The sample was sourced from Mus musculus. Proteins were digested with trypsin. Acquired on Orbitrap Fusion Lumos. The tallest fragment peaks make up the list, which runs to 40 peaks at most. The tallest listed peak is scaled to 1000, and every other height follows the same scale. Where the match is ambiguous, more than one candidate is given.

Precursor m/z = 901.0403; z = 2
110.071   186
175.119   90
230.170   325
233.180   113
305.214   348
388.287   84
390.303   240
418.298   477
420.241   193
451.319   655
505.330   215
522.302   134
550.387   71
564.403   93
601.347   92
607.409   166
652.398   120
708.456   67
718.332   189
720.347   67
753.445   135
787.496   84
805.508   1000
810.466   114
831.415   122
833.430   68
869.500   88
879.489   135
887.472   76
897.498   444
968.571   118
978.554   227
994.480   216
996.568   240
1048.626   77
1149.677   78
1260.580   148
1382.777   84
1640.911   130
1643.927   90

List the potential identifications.
(tmtpro)-ISFTGSVPTGVK(tmtpro)
Estimated confidence: 0.99

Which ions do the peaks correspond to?
305.21: cleaved tag | 390.30: a1 | 418.30: b1 | 451.32: y1 | 505.33: b2 | 550.39: y2 | 607.41: y3 | 652.40: b3 | 708.46: y4 | 753.45: b4 | 787.50: y5-H2O | 805.51: y5 | 810.47: b5 | 869.50: a6 | 879.49: b6-H2O | 897.50: b6 | 968.57: a7 | 978.55: b7-H2O | 996.57: b7 | 1048.63: y8 | 1149.68: y9

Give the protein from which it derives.
4-trimethylaminobutyraldehyde dehydrogenase (Aldh9a1, Q9JLJ2), residues 228 to 239.

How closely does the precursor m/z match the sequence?
The calculated m/z is 901.0394, so the error is +1.0 ppm.

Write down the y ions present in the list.
y1, y2, y3, y4, y5, y8 and y9.